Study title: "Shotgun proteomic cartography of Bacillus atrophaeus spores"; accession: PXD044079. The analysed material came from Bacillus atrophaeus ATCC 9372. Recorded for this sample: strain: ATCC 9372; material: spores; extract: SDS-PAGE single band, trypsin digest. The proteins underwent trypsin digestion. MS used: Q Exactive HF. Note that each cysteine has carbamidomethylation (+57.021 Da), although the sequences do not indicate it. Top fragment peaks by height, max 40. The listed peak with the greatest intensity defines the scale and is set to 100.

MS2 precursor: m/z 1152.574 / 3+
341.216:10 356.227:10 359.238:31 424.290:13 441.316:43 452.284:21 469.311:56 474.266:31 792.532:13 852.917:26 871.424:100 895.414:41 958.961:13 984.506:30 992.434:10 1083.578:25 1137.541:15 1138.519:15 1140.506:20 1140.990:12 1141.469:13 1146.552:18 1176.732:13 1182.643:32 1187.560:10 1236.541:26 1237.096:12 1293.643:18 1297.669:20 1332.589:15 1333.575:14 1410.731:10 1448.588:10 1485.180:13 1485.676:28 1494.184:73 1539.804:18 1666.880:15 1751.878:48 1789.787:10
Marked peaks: internal-LNI at 341.216, b(3) at 356.227, y(3) at 359.238, a(4) at 441.316, b(4)-17 at 452.284, b(4) at 469.311, y(4) at 474.266, b(7) at 792.532, b(15)^2 at 852.917, y(8) at 871.424, b(17)^2 at 958.961, y(9) at 984.506, y(10) at 1083.578, b(20)^2 at 1137.541, b(11) at 1176.732, y(11) at 1182.643, y(12) at 1297.669, y(24)^2 at 1332.589, y(27)-18^2 at 1485.180, y(27)-17^2 at 1485.676, y(27)^2 at 1494.184, y(14) at 1539.804, y(16) at 1751.878
Top hit: KLNIPIIGIVDTNCDPDEIDVVIPANDDAIR and a calcium ion in place of two protons (+37.947 Da), position not fixed by the fragments
Estimated probability: 0.40
Alternative assignments: another sequence or form [0.60]
Measured neutral mass: 3454.700 Da